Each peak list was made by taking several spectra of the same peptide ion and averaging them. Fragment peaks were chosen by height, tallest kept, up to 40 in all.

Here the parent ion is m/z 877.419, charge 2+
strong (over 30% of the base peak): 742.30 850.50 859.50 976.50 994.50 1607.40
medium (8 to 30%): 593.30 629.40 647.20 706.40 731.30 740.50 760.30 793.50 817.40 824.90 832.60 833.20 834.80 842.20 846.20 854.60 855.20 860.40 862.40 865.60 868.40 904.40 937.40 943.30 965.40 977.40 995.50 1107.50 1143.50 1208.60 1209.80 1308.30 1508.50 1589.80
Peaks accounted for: 593.30 -> y5 | 629.40 -> b6-H2O | 647.20 -> b6 | 706.40 -> y6 | 740.50 -> y15++ | 742.30 -> b7-H2O | 760.30 -> b7 | 793.50 -> y7 | 817.40 -> b8 | 850.50 -> y8 | 868.40 -> precursor-H2O++ | 904.40 -> b9 | 937.40 -> y9 | 976.50 -> y10-H2O | 977.40 -> y10-H2O M+1 | 994.50 -> y10 | 995.50 -> y10 M+1 | 1107.50 -> y11 | 1143.50 -> b12-H2O | 1208.60 -> y12 | 1589.80 -> b16-H2O
Proposed peptide: Q(pyro)YAEATLGSGSLM(ox)EAVK
Est. probability: 99%
Mods: cyclisation to pyroglutamate on Q1 and oxidation on M13 | Calculated mass: 1752.8240 Da | Share of listed intensity explained: 59% | Species: Schizosaccharomyces pombe | Order not fixed by the main ion series: Q1-Y2, A3-A5, M13-K17

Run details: Sampled organism(s): Schizosaccharomyces pombe. Tandem mass spectra were obtained by CID. Fragment masses are of low resolution, good to about 0.5 m/z.